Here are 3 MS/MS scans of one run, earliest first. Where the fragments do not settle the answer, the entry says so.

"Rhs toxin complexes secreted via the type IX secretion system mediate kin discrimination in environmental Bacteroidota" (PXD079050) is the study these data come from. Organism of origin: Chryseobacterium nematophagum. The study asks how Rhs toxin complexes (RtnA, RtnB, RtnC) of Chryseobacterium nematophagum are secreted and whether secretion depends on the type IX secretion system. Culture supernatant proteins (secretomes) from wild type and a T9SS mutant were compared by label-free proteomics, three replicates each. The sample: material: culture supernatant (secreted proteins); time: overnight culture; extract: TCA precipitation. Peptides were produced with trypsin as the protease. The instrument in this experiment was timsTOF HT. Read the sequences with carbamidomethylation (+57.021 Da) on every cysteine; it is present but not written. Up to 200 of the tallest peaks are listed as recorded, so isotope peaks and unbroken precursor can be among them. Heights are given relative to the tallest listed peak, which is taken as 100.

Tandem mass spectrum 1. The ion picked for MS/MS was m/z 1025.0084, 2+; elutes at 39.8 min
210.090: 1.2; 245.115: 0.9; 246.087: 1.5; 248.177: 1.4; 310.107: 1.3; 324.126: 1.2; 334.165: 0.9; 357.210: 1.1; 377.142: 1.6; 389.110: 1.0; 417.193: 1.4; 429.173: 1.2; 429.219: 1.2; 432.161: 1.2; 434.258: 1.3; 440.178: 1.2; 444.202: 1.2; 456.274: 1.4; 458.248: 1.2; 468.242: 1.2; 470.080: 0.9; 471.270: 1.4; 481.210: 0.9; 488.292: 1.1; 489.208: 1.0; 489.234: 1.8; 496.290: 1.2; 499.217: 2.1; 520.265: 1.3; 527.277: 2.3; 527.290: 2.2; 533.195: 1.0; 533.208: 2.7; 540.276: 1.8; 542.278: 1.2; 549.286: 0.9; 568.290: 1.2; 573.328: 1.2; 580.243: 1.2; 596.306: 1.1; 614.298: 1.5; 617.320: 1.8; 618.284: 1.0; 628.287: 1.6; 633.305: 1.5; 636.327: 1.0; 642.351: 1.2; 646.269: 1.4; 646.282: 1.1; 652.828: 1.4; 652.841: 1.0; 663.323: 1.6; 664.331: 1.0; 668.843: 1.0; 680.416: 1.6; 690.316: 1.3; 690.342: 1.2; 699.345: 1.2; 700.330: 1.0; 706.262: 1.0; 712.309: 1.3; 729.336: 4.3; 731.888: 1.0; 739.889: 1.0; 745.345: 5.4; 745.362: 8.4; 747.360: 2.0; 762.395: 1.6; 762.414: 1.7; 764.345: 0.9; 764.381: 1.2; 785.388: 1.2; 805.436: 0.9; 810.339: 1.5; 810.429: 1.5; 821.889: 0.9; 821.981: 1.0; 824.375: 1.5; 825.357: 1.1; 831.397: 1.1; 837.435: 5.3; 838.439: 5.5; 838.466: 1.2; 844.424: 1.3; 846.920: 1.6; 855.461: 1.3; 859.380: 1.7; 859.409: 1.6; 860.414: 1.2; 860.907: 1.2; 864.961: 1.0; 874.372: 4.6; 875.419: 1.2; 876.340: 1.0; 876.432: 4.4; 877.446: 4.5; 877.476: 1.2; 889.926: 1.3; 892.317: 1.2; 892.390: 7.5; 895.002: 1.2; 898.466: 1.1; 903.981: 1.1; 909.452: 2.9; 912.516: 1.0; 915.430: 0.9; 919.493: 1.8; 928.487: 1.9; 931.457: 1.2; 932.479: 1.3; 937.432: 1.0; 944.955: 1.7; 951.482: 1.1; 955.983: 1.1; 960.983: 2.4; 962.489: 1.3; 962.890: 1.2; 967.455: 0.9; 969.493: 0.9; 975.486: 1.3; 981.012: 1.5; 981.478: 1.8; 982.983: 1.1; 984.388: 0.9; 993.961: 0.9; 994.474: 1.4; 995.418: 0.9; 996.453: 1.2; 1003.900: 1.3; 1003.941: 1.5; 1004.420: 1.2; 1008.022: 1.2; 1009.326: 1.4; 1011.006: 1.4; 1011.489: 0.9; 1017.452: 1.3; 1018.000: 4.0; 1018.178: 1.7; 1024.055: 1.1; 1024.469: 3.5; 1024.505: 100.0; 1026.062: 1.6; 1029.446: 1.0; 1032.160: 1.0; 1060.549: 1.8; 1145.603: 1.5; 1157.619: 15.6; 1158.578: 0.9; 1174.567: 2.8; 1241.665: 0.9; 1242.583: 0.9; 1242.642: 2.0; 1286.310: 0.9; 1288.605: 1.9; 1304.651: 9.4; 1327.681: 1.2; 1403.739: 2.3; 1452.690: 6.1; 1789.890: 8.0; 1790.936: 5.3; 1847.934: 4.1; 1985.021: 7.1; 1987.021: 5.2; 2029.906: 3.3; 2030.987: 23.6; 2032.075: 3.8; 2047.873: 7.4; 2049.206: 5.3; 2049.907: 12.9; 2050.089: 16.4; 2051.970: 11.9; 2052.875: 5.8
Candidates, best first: {"MQN(deam)GTLVM(ox)PAINVNDSVTK": "90%"}
Chemical formula: C85H145N23O31S2 | Share of listed intensity explained: 16% | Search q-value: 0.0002 | Taxon: Chryseobacterium nematophagum | Order taken from the database: M1-Q2, N3-G4, A10-I11, S16-K19
Fragment matches: y4 = 434.258, y5 = 549.286, y6 = 663.323, y7 = 762.395, y8 = 876.432, y10 = 1060.549, y11 = 1157.619, y12 = 1304.651, y12++ = 652.828, y13 = 1403.739, y17 = 1789.890, b4 = 432.161, b5 = 533.208, b6 = 646.282, b7 = 745.362, b8 = 892.390, y8-NH3 = 859.409, b6-H2O = 628.287, b8-H2O = 874.372, int M(ox)PAI = 429.219, y6 isotope = 664.331, y8-NH3 isotope = 860.414

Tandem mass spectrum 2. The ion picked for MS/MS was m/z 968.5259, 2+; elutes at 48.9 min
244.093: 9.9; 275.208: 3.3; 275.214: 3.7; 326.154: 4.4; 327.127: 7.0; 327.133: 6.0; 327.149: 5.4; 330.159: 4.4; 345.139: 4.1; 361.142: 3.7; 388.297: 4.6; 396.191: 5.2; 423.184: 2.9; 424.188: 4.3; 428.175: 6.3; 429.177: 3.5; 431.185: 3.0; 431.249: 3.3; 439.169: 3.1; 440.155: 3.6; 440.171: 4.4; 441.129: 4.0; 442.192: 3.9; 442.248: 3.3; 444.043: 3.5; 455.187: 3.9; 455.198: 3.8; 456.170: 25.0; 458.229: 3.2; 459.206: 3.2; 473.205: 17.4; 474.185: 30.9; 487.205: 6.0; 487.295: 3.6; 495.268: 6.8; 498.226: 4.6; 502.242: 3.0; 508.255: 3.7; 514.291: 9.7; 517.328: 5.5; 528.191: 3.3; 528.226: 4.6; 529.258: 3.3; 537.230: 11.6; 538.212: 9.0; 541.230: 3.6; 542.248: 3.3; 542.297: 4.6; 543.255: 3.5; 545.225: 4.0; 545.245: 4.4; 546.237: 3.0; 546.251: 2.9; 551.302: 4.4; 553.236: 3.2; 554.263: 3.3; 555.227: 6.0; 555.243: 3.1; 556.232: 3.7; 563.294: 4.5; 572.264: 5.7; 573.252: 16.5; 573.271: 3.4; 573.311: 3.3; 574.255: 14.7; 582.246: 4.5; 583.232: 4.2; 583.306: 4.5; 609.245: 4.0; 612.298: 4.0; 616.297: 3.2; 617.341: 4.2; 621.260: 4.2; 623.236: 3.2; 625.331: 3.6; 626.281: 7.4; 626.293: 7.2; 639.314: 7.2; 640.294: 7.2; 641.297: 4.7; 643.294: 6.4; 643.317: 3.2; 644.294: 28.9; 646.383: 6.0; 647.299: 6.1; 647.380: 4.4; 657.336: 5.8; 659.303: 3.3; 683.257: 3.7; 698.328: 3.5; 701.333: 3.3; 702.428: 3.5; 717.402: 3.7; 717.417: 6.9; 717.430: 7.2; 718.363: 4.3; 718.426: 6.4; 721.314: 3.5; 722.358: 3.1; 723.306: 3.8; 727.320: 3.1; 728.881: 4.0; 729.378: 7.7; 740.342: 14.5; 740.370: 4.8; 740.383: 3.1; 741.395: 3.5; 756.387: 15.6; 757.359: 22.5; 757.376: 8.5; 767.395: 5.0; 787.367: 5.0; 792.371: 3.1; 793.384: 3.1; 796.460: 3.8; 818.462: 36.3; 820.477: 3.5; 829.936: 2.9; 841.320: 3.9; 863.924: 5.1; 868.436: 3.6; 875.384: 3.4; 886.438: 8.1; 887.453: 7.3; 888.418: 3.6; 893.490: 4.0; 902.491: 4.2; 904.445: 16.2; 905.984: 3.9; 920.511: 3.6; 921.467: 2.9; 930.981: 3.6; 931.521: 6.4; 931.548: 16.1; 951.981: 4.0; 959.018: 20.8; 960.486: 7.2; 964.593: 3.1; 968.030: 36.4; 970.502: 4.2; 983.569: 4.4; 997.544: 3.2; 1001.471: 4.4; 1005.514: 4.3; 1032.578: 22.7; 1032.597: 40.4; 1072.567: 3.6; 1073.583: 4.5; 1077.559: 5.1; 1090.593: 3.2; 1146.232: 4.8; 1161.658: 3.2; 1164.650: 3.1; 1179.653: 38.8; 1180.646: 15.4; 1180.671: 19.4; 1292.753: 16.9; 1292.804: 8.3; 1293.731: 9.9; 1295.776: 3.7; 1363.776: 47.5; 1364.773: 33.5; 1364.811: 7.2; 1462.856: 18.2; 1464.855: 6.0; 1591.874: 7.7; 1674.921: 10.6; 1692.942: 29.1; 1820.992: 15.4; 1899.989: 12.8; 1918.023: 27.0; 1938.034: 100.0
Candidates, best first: {"N(deam)QTEVALFTLTAEEIKK": "75%", "NQ(deam)TEVALFTLTAEEIKK": "25%"}
Taxon: Chryseobacterium nematophagum
Fragment matches under the best match: y2 = 275.208, y3 = 388.297, y4 = 517.328, y5 = 646.383, y6 = 717.417, y7 = 818.462, y8 = 931.548, y9 = 1032.597, y10 = 1179.653, y11 = 1292.753, y12 = 1363.776, y13 = 1462.856, y14 = 1591.874, y14++ = 796.460, y15 = 1692.942, y16 = 1820.992, b2 = 244.093, b3 = 345.139, b4 = 474.185, b5 = 573.252, b6 = 644.294, b7 = 757.376, b8 = 904.445, y10-H2O = 1161.658, y15-H2O = 1674.921, y16-NH3++ = 902.491, b3-H2O = 327.127, b4-H2O = 456.170, b5-H2O = 555.243, b6-H2O = 626.281, b7-NH3 = 740.342, b8-H2O = 886.438, a6 = 616.297, a7 = 729.378, int QTEV = 458.229, y5 isotope = 647.380, y6 isotope = 718.426, y10 isotope = 1180.646, y12 isotope = 1364.773

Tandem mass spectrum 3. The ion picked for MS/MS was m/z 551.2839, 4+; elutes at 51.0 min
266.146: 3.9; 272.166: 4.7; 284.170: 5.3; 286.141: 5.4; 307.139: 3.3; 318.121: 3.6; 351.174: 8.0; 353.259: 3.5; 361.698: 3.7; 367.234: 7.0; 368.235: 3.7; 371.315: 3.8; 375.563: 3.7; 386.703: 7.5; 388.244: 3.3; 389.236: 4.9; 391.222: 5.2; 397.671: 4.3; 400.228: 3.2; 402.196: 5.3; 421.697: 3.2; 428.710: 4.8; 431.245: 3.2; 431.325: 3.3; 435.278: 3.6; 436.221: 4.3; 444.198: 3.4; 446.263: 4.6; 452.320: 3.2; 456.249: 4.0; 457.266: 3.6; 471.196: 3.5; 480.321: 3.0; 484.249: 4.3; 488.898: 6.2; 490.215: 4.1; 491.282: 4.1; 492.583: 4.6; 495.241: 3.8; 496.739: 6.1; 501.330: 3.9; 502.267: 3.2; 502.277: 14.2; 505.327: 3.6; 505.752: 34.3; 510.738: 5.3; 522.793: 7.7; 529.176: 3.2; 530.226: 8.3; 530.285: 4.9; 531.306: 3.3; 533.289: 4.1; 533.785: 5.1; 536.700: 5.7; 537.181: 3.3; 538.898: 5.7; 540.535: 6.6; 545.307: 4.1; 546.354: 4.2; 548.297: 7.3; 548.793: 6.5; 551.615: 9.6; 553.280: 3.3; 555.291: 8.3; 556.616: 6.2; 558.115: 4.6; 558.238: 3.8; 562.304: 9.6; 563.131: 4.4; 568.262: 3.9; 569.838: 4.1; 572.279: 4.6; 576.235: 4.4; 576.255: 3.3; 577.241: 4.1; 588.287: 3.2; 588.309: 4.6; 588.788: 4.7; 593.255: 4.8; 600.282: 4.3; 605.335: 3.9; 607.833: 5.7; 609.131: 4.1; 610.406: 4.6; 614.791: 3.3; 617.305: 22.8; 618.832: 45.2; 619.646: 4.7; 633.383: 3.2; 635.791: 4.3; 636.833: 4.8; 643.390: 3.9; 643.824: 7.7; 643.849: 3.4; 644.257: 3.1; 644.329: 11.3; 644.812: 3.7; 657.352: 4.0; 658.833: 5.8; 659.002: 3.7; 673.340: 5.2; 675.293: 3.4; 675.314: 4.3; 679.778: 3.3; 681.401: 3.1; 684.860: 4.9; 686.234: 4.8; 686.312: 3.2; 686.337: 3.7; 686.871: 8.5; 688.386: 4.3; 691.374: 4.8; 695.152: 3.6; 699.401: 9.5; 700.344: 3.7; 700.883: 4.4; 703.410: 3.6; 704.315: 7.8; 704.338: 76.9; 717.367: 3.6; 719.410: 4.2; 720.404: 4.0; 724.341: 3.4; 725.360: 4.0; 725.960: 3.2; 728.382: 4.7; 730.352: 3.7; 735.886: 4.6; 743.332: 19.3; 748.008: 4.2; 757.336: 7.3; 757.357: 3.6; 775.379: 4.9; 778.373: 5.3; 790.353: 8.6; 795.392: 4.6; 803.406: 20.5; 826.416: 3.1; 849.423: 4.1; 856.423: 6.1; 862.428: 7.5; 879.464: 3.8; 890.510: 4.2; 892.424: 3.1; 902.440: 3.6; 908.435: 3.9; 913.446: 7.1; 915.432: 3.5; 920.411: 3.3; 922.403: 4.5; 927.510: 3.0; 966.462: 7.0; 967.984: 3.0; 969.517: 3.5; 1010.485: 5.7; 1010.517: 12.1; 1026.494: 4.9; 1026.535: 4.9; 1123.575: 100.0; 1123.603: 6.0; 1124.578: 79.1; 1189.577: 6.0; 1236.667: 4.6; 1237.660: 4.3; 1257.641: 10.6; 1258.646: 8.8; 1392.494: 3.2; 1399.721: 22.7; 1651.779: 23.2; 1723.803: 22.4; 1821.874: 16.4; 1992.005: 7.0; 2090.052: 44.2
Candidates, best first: no peptide assigned